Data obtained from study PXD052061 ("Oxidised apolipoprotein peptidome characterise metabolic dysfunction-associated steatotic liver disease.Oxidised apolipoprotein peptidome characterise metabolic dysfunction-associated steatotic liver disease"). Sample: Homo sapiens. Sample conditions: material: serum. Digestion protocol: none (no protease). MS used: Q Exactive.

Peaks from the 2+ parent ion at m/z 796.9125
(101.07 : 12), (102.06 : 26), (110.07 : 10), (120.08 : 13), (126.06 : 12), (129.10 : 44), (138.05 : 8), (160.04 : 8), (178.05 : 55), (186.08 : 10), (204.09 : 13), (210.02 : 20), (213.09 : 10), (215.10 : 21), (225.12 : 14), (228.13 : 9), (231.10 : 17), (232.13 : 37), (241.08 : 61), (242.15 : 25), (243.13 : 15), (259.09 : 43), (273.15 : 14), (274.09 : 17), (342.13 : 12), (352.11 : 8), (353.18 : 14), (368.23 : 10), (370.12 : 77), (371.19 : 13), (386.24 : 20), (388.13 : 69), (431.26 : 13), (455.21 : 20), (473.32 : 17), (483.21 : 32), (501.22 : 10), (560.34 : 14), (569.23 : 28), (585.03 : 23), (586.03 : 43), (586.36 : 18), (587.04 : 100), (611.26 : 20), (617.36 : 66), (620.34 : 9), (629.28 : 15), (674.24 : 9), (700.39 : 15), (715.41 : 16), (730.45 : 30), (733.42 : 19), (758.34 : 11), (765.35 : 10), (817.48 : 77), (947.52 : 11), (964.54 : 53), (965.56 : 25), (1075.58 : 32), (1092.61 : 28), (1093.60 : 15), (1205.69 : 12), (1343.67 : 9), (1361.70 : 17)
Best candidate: EEELQFSLGSKINV 0.99
Mods: none | Theoretical neutral mass: 1591.8094 Da | Precursor error: +0.7 ppm | Cleavages seen: 10 of 13
Matched peaks:
- 370.12: b3-H2O
- 817.48: y8
- 388.13: b3
- 617.36: y6
- 241.08: b2-H2O
- 964.54: y9
- 259.09: b2
- 232.13: y2
- 483.21: b4-H2O
- 1075.58: y10-NH3
- 730.45: y7
- 1092.61: y10
- 102.06: a1
- 242.15: LQ internal
- 215.10: y2-NH3
- 611.26: b5-H2O
- 386.24: LGSK internal
- 1361.70: b12
- 231.10: a2
- 473.32: y4
- 629.28: b5
- 243.13: EL internal
- 353.18: ELQ-H2O internal
- 560.34: y5
- 273.15: GSK internal
- 225.12: EL-H2O internal
- 120.08: immonium F
- 371.19: ELQ internal
- 1205.69: y11
- 101.07: immonium Q
- 758.34: b6-H2O
- 947.52: y9-NH3
- 501.22: b4
- 1343.67: b12-H2O
- 228.13: IN internal